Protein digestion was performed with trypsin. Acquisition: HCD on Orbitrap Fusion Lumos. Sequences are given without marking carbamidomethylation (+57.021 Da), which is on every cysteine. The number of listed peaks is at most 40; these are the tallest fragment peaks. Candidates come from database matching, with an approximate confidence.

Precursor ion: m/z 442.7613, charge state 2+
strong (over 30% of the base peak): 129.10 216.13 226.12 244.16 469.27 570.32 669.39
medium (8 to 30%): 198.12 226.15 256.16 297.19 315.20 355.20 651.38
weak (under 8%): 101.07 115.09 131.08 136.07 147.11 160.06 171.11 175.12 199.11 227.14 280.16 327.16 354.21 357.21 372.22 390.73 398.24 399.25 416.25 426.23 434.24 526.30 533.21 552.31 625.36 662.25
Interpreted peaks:
129.10: y1-H2O
244.16: y2
469.27: y4
669.39: y6
570.32: y5
216.13: b2
226.12: internal PQ
315.20: b3
198.12: b2-H2O
651.38: y6-H2O
297.19: b3-H2O
226.15: y2-H2O
355.20: y3-NH3
199.11: b2-NH3
147.11: y1
416.25: b4
354.21: y3-H2O
327.16: internal TPQ
399.25: y7²⁺
426.23: internal VTPQ
372.22: y3
227.14: y2-NH3
390.73: y7-NH3²⁺
101.07: Imm-Q
552.31: y5-H2O
398.24: b4-H2O
Ranked matches:
* SKVTPQPK: 99%
Modifications: none; Monoisotopic mass: 883.5127 Da; Precursor error: -5.3 ppm; Share of listed intensity explained: 91%; Cleavages seen: 7 of 7; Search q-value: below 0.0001; Precursor neutral mass: 883.508 Da